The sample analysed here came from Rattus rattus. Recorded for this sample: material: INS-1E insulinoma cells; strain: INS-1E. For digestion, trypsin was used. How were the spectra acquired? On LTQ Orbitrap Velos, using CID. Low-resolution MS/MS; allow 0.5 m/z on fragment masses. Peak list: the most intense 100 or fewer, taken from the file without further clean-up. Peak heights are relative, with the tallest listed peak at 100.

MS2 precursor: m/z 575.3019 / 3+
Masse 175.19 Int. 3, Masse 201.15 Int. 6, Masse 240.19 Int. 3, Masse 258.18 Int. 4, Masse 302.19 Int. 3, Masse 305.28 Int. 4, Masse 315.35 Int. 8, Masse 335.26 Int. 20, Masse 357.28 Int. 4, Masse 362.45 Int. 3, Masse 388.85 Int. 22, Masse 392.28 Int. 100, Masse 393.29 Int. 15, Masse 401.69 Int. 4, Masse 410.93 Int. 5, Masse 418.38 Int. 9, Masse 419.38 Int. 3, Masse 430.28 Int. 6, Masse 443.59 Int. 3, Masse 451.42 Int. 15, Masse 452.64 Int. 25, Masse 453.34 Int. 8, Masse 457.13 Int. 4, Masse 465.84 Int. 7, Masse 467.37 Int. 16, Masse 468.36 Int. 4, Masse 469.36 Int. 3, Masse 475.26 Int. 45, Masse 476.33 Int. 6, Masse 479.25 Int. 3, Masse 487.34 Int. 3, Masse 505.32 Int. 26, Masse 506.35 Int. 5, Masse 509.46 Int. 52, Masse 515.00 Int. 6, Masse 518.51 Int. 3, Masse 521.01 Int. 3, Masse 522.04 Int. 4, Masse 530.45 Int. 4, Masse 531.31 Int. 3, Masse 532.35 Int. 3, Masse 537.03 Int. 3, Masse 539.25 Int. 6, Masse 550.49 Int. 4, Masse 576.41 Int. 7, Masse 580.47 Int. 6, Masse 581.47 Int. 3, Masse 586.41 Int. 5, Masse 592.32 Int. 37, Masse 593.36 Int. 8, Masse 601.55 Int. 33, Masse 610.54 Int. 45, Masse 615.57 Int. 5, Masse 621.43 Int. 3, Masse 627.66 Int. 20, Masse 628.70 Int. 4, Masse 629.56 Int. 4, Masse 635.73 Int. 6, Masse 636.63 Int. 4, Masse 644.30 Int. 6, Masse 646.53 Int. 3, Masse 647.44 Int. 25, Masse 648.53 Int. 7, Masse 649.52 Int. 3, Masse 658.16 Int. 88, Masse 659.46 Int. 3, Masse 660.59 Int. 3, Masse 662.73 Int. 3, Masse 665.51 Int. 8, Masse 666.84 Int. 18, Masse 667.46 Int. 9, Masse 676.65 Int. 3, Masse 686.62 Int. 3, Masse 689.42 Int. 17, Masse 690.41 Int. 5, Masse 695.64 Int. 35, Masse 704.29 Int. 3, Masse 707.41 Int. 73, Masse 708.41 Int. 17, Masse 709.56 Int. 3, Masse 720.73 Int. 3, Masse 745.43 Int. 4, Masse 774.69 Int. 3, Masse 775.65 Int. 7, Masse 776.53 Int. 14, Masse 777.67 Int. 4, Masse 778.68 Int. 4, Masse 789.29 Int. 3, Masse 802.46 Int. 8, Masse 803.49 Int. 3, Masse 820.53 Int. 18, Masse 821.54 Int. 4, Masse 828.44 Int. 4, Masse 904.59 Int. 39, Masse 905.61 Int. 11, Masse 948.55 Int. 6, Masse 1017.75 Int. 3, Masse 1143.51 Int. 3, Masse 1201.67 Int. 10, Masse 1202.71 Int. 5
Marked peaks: 175.19 y_1, 335.26 y_2, 392.28 y_3, 505.32 y_4, 592.32 y_5, 707.41 y_6, 820.53 y_7, 410.93 y_7(2+), 948.55 y_8, 362.45 b_1, 647.44 b_4, 776.53 b_5, 388.85 b_5(2+), 904.59 b_6, 452.64 b_6(2+), 1017.75 b_7, 509.46 b_7(2+), 610.54 b_9(2+), 666.84 b_10(2+), 695.64 b_11(2+), 487.34 y_4-H2O, 689.42 y_6-H2O, 802.46 y_7-H2O, 1201.67 b_9-H2O, 601.55 b_9-H2O(2+), 658.16 b_10-H2O(2+), 393.29 y_3 13C, 506.35 y_4 13C, 593.36 y_5 13C, 648.53 b_4 13C, 708.41 y_6 13C, 777.67 b_5 13C, 821.54 y_7 13C, 905.61 b_6 13C
Peptide: (itraq8)-GITAEQLDSLGC(cam)R (prob. 99%)
Molecular formula: C64[13C]7H122N21[15N]O25S
Precursor mass error: -2.2 ppm
Matched intensity: 69%
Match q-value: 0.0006
From protein: Queuine tRNA-ribosyltransferase catalytic subunit 1 (Qtrt1, Q4QR99)
Residues whose order the peaks leave open: I2-A4